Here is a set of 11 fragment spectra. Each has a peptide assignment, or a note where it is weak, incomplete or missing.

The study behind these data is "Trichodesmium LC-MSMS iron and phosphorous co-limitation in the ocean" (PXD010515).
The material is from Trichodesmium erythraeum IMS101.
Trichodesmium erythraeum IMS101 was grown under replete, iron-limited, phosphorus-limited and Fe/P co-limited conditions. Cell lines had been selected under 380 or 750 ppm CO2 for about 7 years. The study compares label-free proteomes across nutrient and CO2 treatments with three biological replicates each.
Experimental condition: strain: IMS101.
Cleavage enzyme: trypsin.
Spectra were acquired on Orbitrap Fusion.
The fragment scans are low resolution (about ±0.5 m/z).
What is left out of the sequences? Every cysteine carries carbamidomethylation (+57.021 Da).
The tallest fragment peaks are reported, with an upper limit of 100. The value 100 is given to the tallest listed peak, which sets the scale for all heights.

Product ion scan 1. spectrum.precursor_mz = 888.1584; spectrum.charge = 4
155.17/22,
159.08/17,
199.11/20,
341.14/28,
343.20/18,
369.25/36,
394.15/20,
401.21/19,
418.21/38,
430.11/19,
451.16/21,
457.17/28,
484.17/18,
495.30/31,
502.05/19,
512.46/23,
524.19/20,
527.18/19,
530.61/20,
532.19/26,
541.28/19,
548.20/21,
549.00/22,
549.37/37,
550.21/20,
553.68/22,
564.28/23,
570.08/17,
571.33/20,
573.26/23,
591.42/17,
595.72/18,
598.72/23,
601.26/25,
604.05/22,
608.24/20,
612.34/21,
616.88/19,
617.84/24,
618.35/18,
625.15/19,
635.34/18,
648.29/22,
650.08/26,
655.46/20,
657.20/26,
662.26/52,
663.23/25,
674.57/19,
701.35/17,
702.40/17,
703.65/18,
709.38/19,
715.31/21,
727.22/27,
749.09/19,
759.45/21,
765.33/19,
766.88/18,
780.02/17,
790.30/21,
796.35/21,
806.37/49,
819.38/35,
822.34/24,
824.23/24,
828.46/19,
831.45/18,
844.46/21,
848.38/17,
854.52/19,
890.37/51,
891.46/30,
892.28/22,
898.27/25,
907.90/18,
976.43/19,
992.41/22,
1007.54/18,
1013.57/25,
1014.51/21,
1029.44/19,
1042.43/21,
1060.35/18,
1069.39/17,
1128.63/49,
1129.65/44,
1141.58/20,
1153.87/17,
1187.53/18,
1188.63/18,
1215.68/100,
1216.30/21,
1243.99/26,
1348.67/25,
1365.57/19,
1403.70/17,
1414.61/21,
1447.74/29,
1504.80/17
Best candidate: not identified
Precursor neutral mass: 3548.604 Da

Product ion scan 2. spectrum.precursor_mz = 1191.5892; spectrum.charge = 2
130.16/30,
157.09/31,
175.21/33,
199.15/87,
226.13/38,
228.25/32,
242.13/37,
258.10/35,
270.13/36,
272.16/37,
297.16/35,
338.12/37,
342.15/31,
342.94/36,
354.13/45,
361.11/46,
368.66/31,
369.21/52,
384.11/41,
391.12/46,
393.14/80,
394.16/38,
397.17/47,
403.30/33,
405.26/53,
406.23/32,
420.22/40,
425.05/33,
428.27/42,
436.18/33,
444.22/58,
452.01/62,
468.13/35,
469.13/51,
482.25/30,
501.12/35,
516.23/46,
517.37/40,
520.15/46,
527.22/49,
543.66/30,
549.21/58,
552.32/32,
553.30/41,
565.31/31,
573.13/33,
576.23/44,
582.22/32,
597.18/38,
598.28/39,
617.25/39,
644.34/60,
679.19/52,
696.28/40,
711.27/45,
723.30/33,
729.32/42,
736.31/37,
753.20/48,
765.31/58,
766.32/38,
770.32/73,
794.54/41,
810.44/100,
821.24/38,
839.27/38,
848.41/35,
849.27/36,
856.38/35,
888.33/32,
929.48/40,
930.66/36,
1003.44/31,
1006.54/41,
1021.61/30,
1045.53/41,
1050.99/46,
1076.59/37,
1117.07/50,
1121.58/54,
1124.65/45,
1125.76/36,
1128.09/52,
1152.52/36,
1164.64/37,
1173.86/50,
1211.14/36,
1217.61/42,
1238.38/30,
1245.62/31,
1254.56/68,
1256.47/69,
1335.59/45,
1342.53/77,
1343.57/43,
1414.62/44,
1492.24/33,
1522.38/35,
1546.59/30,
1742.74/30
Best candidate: ILPVGDSSGSQSPLSFGGFGSMVR
Confidence in the match: 0.65
Close rivals: n/a
Precursor neutral mass: 2381.164 Da
What each peak is: 157.09 [y(1)-H2O]; 175.21 [y(1)]; 199.15 [a(2)]; 405.26 [y(3)]; 549.21 [y(5)]; 696.28 [y(6)]; 753.20 [y(7)]; 810.44 [y(8)]; 1254.56 [y(12)]

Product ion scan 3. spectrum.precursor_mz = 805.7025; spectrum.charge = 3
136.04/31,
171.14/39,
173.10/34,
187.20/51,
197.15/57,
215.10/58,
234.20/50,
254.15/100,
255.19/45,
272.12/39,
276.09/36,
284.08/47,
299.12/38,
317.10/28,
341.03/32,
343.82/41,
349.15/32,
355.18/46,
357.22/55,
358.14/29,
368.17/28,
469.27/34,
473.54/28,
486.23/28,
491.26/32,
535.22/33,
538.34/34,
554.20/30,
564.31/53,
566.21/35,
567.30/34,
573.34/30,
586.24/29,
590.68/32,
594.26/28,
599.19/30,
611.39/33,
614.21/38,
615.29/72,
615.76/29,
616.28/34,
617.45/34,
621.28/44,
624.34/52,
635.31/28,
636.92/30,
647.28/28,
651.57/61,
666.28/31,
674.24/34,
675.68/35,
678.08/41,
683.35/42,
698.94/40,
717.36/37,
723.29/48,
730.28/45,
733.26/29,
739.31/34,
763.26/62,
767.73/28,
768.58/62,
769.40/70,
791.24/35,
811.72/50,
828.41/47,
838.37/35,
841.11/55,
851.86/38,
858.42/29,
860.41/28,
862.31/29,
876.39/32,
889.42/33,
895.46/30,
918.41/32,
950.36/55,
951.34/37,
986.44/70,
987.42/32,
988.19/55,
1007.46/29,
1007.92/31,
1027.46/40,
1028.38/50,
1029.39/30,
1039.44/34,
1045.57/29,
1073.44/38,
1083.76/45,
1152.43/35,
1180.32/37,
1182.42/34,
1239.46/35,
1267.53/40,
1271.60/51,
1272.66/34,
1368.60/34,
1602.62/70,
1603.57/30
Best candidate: (-17.03)-QDINLNSTSQVVSTST(+79.97)IDSQSK
Confidence in the match: 0.25
Close rivals: (-17.03)-QDINLNSTSQVVSTS(+79.97)TIDSQSK (prob. 0.10); (-17.03)-QDINLNSTSQVVSTSTIDS(+79.97)QSK (prob. 0.05)
Precursor neutral mass: 2414.086 Da
What each peak is for the first candidate: 234.20 [y(2)]; 473.54 [y(8)++]; 564.31 [y(5)]; 666.28 [y(12)++]; 730.28 [y(13)++]; 768.58 [b(7)]; 858.42 [y(7)]; 1027.46 [b(19)++]; 1152.43 [y(21)++]

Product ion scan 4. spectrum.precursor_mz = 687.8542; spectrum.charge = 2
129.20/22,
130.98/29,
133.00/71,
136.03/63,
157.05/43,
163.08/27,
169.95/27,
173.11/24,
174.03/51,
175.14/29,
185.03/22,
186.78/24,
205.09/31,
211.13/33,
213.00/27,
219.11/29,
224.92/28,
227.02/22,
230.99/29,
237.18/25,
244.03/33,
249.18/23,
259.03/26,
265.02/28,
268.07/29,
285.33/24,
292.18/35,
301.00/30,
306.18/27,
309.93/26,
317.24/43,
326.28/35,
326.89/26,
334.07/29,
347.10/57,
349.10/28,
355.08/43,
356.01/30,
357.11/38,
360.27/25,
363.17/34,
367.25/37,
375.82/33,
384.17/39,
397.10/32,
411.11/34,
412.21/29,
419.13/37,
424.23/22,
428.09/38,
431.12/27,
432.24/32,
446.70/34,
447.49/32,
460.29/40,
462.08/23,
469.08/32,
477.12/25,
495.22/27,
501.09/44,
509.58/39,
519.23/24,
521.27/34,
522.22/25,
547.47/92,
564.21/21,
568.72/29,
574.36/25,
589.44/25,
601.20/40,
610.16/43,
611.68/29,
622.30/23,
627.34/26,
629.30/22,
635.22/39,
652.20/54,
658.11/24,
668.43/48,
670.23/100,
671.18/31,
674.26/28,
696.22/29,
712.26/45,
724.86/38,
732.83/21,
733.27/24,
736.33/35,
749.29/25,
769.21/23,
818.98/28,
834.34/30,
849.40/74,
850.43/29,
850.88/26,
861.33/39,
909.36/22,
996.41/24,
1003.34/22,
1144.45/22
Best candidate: no confident match
Precursor neutral mass: 1373.694 Da

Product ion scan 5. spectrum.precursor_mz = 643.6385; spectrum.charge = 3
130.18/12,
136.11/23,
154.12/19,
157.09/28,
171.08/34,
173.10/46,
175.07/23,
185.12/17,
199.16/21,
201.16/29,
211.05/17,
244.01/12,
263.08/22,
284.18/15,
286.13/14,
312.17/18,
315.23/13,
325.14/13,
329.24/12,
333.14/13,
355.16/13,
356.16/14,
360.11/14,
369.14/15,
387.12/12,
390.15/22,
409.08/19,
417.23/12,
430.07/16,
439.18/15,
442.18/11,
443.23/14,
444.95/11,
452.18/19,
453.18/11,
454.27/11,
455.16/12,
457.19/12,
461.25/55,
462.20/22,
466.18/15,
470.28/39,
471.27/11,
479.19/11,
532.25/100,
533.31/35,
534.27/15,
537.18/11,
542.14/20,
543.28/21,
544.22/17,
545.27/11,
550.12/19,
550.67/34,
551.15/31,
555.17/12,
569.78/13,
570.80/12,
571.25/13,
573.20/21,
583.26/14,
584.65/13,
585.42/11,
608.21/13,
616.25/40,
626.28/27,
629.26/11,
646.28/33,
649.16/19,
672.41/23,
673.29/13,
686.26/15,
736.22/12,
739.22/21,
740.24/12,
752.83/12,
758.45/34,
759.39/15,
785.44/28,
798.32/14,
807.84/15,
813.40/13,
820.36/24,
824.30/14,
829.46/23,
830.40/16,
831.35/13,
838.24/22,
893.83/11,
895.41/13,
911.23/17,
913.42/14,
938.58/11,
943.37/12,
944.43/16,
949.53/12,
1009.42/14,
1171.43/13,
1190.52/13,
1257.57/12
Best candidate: no reliable match
Precursor neutral mass: 1927.894 Da

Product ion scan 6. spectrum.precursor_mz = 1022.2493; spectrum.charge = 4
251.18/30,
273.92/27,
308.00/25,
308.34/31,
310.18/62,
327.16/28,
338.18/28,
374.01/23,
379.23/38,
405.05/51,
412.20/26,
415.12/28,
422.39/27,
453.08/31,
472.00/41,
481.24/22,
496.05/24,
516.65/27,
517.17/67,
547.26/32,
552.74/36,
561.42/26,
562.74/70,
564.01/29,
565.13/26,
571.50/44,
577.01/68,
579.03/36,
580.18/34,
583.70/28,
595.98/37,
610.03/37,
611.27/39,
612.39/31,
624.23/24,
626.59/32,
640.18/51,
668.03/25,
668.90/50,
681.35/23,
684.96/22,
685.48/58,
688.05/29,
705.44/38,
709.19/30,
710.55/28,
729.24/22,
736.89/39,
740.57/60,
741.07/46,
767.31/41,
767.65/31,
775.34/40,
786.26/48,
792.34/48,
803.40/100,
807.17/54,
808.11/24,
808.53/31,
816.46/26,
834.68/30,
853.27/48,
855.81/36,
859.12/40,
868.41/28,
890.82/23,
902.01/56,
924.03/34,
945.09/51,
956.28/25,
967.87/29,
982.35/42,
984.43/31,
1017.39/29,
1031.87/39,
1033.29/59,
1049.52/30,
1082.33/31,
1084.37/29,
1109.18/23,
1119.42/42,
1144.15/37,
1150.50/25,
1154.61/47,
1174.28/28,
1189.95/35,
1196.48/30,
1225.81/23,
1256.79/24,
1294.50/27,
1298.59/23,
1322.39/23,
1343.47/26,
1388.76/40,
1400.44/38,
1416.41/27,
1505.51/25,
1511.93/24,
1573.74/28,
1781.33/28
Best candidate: unassigned
Precursor neutral mass: 4084.968 Da

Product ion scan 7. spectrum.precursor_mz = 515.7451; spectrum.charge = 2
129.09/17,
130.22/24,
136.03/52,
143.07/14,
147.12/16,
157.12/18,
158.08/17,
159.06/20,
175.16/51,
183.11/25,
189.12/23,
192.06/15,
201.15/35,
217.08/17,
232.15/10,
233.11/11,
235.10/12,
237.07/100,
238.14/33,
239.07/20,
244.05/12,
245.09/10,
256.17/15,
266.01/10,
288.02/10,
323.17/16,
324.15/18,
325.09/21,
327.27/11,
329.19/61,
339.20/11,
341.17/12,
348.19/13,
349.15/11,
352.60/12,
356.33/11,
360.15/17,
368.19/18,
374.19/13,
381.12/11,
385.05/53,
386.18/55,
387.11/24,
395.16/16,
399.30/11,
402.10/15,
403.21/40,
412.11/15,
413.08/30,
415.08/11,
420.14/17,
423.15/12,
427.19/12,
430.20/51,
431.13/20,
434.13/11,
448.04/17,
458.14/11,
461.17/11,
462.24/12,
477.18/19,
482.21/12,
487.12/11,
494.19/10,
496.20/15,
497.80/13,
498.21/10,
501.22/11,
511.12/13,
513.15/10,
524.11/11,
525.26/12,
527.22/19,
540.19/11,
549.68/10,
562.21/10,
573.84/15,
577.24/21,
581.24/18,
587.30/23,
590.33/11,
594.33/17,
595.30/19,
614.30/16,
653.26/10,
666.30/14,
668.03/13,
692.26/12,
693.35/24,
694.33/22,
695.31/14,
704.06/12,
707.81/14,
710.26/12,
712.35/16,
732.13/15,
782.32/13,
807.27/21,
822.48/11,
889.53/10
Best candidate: not identified
Precursor neutral mass: 1029.476 Da

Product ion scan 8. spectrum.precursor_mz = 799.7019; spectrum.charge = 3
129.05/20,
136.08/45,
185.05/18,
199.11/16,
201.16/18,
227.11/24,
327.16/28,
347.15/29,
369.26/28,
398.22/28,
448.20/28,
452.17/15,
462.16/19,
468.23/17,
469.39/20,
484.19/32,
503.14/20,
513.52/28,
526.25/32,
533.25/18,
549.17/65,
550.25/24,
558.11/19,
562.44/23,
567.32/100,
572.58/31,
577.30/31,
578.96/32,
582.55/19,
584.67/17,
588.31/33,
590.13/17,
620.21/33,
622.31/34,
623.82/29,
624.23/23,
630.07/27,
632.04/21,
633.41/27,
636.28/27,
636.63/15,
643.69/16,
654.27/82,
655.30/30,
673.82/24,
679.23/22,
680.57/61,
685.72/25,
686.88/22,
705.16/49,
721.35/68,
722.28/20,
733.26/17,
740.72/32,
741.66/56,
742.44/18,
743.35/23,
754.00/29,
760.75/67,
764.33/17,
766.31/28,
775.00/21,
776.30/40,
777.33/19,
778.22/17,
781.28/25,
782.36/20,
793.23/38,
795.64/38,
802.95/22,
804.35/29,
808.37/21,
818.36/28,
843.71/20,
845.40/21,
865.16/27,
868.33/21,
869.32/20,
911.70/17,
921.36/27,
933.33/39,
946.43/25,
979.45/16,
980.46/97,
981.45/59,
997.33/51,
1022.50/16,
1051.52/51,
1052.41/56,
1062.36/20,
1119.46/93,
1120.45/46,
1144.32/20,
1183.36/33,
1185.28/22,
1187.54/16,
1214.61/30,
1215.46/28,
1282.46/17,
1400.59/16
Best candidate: no peptide assigned
Precursor neutral mass: 2396.084 Da

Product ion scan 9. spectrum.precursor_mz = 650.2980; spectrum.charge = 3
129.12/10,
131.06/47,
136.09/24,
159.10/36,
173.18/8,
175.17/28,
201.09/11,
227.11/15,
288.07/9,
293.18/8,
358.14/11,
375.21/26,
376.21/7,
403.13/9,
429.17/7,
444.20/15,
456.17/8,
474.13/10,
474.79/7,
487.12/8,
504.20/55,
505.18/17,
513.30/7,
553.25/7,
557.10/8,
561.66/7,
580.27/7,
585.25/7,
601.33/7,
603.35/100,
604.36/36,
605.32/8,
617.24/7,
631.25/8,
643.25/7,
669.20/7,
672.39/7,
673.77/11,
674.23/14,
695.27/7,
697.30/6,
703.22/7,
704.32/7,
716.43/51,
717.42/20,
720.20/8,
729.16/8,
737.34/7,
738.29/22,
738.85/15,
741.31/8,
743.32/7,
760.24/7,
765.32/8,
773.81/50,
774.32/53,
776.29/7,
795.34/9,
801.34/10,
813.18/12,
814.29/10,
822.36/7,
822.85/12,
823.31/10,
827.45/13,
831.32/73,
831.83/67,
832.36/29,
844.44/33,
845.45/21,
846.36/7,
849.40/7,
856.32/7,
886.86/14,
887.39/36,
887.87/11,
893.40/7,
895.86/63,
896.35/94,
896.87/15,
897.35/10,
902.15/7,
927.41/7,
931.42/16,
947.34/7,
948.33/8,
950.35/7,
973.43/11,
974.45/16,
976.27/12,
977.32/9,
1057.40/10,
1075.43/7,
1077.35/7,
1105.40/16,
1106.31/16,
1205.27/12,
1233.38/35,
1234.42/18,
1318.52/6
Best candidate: VLM(+15.99)LS(+79.97)GFPSFSY(+79.97)RLR
Confidence in the match: 0.15
Close rivals: VLM(+15.99)LS(+79.97)GFPSFS(+79.97)YRLR (prob. 0.15); VLM(+15.99)LS(+79.97)GFPS(+79.97)FSYRLR (prob. 0.15)
Precursor neutral mass: 1947.872 Da
What each peak is for the first candidate: 175.17 [y(1)]; 288.07 [y(2)]; 444.20 [y(3)]; 553.25 [y(8)++]; 697.30 [b(6)]; 704.32 [b(12)-H3PO4++]; 738.85 [y(11)++]; 774.32 [y(5)]; 795.34 [y(12)++]; 831.32 [b(13)++]; 844.44 [b(7)]; 845.45 [b(7) 13C]; 1105.40 [y(8)]

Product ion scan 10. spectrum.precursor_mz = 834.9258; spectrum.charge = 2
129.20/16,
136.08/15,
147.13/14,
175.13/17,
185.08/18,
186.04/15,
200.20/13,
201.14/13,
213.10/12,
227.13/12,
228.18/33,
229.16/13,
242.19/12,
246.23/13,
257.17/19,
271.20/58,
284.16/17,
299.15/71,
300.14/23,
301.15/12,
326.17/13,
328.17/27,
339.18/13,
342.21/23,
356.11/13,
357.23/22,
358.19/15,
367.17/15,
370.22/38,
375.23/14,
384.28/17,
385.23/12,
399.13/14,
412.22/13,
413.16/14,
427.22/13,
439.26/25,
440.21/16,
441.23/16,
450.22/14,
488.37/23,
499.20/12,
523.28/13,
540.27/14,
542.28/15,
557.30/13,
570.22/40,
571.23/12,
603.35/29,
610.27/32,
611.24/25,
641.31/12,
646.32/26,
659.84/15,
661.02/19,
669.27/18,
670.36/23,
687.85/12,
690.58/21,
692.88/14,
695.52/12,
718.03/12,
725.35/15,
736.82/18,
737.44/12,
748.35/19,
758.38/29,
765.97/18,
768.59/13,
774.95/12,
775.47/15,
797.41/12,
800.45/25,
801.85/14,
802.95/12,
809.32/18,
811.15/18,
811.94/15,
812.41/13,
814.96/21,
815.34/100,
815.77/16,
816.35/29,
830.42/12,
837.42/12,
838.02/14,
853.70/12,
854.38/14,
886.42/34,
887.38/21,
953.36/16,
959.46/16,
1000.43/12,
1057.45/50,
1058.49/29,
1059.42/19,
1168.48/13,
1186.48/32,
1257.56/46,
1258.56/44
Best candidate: no confident match
Precursor neutral mass: 1667.837 Da

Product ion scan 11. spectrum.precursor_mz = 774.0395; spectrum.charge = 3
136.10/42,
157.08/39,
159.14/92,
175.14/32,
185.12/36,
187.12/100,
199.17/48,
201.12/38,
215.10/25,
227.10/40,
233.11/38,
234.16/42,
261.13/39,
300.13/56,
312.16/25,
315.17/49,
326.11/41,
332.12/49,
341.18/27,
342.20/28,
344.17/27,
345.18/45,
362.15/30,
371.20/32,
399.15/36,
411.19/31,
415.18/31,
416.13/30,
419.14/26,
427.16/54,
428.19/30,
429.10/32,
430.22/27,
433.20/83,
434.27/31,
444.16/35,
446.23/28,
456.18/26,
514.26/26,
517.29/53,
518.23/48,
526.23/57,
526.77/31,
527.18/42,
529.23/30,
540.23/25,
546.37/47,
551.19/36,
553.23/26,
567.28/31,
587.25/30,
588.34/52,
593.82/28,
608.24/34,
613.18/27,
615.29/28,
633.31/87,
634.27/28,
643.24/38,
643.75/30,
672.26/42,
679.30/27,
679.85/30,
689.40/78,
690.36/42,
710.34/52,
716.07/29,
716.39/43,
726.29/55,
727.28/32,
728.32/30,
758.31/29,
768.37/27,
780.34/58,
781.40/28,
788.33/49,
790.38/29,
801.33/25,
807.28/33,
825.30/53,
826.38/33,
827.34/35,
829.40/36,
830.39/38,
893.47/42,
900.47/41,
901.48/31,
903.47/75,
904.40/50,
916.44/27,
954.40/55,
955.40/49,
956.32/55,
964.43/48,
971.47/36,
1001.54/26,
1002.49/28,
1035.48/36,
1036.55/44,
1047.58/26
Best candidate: none found
Precursor neutral mass: 2319.097 Da